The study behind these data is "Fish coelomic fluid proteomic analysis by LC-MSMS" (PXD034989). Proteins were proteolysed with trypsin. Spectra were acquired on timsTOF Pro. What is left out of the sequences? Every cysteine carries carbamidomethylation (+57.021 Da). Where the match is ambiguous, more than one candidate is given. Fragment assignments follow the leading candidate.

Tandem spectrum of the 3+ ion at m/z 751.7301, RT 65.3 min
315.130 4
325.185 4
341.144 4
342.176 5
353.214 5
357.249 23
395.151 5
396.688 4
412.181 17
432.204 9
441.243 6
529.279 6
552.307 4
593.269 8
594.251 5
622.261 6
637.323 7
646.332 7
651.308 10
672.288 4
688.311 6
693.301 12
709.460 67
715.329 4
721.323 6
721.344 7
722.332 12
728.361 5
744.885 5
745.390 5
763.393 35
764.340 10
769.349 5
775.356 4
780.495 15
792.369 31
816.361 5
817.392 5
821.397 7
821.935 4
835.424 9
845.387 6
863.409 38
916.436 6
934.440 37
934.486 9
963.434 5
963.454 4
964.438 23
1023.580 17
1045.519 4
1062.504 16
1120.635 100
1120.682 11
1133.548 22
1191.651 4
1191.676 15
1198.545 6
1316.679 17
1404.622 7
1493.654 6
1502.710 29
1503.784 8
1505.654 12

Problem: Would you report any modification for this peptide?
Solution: Yes, this peptide carries oxidation on M5.

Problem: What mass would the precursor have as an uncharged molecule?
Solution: Neutral mass = 3 × (m/z − 1.00728) = 2252.168 Da.

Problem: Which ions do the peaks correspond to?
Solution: internal DQA at 315.130, internal PDQ at 341.144, internal AQAA at 342.176, y3 at 357.249, internal QAPD at 412.181, b6-64 at 529.279, y11-17(2+) at 552.307, b6 at 593.269, y7 at 709.460, y8 at 780.495, b8 at 792.369, b9-18 at 845.387, b9 at 863.409, b10-18 at 916.436, b10 at 934.440, y10 at 1023.580, b11 at 1062.504, y11 at 1120.635, b12 at 1133.548, y12 at 1191.676

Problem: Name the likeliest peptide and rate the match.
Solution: VAFGM(ox)AQAAAQAPDQAPAAIPLK (99%)

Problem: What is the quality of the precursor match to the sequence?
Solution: Calculation gives m/z 751.7281, hence an error of +2.7 ppm.

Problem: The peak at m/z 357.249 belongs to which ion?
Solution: Assignment for m/z 357.249: y3, i.e. the last 3 residues (PLK), charge 1+.